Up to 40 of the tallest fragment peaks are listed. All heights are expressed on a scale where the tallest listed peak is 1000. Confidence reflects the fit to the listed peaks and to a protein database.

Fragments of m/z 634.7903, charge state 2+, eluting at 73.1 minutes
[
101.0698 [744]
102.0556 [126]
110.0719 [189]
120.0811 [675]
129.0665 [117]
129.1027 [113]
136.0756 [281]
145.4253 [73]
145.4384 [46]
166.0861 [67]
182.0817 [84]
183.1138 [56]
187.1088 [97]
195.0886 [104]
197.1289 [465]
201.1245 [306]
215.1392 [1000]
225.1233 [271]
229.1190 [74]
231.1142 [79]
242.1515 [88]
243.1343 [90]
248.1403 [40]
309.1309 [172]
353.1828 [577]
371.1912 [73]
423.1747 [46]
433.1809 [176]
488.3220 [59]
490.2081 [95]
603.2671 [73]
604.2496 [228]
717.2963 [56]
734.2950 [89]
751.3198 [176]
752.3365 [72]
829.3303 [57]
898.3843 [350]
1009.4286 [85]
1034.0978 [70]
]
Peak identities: [(101.0698, "immonium Q"), (102.0556, "a(1)"), (110.0719, "immonium H"), (120.0811, "immonium F"), (136.0756, "immonium Y"), (182.0817, "y(1)"), (195.0886, "internal GH"), (215.1392, "a(2)"), (225.1233, "b(2)-H2O"), (242.1515, "internal IQ"), (243.1343, "b(2)"), (309.1309, "internal NGH"), (353.1828, "b(3)-H2O"), (371.1912, "b(3)"), (423.1747, "internal NGHN"), (433.1809, "y(3)"), (490.2081, "y(4)"), (604.2496, "y(5)"), (734.2950, "y(6)-NH3"), (751.3198, "y(6)"), (898.3843, "y(7)"), (1009.4286, "y(8)-NH3")]
Leading candidate: EIQFFNGHNY (confidence 99%)
PTMs: none; Elemental formula: C59H77N15O17; Calculated mass: 1267.5622 Da; Error: +3.0 ppm; Intensity explained: 75%; Bond coverage: 7 of 9; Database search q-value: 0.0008; Taxon: Homo sapiens; Residues the ladder does not order: E1-I2, H8-N9

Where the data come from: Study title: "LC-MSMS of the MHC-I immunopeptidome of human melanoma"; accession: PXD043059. The sample under study is from Homo sapiens. Sample conditions: extract: MHC class I immunoprecipitated peptides. The spectra come from peptides that were not subjected to protease digestion. Source instrument: orbitrap.